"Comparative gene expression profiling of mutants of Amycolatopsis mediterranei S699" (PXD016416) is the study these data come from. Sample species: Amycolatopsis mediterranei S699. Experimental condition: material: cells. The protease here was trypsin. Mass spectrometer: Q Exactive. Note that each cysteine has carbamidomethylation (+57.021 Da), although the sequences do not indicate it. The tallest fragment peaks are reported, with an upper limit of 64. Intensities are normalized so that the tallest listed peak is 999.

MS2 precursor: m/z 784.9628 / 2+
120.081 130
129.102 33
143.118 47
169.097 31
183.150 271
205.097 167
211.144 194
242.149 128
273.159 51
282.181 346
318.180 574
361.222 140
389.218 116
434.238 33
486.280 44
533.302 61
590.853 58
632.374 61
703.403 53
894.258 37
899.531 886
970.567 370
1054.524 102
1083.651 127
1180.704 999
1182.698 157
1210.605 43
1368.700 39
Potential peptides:
1. FGLAPIAPVAVVTTGR - 99%
Modifications: none
Formula: C73H121N19O19
Calculated mass: 1567.9086 Da
Matched intensity: 90%
Bond coverage: 10 of 15
Source protein: 5-amino-6-(5-phosphoribosylamino)uracil reductase (RAM_39230, A0A9R0P4S5)
Residues: 98-113
Species: Amycolatopsis mediterranei
Precursor neutral mass: 1567.911 Da
Residues the ladder does not order: F1-G2, P8-V9, T13-R16
Fragment annotation: [(434.238, "y4"), (533.302, "y5"), (632.374, "y6"), (703.403, "y7"), (899.531, "y9"), (970.567, "y10"), (1083.651, "y11"), (1180.704, "y12"), (590.853, "y12++"), (205.097, "b2"), (318.180, "b3"), (389.218, "b4"), (486.280, "b5"), (361.222, "a4"), (169.097, "int. AP"), (183.150, "int. PI-CO"), (211.144, "int. PI"), (242.149, "int. GLA"), (282.181, "int. LAP"), (120.081, "F immonium")]